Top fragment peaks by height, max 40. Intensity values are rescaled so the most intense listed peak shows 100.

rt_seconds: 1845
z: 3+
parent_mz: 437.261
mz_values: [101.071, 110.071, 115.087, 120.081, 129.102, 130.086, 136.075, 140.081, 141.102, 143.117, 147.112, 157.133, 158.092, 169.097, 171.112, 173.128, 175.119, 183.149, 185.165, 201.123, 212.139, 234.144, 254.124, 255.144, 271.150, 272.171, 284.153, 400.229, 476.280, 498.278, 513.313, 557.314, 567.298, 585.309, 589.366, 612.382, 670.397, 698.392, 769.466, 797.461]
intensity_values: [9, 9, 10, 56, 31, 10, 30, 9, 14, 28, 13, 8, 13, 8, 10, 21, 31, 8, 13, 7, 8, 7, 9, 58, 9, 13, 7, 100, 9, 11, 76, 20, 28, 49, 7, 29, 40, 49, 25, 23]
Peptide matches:
1. NRVQSLVLGAPR | 99%
Modified residues: none
Calculated mass: 1308.7626 Da
Share of listed intensity explained: 76%
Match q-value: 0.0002
Source protein: Integrin alpha-M (ITGAM, P11215)
Residues: 414-425
Order not shown by the fragments: N1-R2, V3-Q4, G9-A10
Fragment matches: immonium Q (101.071), int AP-CO (141.102), int LG-CO (143.117), y1-NH3 (158.092), int AP (169.097), int LG (171.112), int SL-CO (173.128), y1 (175.119), int SL (201.123), b2-NH3 (254.124), y2-NH3 (255.144), b2 (271.150), y2 (272.171), b5-H2O²⁺ (284.153), y4 (400.229), b4 (498.278), y5 (513.313), a5 (557.314), b5-H2O (567.298), b5 (585.309), y11-H2O²⁺ (589.366), y6 (612.382), a6 (670.397), b6 (698.392), a7 (769.466), b7 (797.461)

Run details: The study covers Mycobacterium tuberculosis and Homo sapiens. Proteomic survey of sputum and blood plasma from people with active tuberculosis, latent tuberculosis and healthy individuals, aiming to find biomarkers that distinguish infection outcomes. Experimental condition: extract: FASP tryptic digest. The protease used was trypsin. Acquisition details: instrument Q Exactive, fragmentation HCD.